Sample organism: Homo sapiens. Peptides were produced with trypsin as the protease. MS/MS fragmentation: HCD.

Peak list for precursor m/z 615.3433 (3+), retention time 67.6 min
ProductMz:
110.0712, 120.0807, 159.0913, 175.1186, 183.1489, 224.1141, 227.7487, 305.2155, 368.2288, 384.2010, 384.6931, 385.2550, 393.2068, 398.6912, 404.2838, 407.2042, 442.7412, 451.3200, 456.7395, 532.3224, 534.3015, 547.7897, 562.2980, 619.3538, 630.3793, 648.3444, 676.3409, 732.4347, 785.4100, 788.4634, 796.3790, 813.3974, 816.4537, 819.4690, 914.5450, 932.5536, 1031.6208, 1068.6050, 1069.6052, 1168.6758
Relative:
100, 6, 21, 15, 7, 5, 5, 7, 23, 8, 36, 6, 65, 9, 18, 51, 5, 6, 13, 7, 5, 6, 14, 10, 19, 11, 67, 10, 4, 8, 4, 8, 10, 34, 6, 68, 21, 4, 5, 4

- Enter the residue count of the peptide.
  13 residues.

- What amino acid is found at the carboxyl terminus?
  R = arginine.

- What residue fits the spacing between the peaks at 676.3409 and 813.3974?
  A gap of 137.0565 fits histidine (H), residue mass 137.0589.

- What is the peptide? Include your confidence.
  [+304.2071]-PC[+57.0215]NHVLSLSFPIR (prob. 0.99)

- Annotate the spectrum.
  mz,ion
175.1186,y1
385.2550,y3
532.3224,y4
619.3538,y5
732.4347,y6
819.4690,y7
932.5536,y8
1031.6208,y9
1168.6758,y10
562.2980,b2
676.3409,b3
813.3974,b4
407.2042,b4^2
456.7395,b5^2
368.2288,y3-17
914.5450,y8-18
398.6912,b4-17^2
547.7897,b7-18^2
534.3015,a2
648.3444,a3
110.0712,H immonium
120.0807,F immonium
305.2155,whole tag

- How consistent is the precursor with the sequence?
  From the calculated m/z, 615.3439, an error of -1.0 ppm follows.

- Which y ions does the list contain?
  y1, y3, y4, y5, y6, y7, y8, y9 and y10.

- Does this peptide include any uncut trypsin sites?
  No missed sites.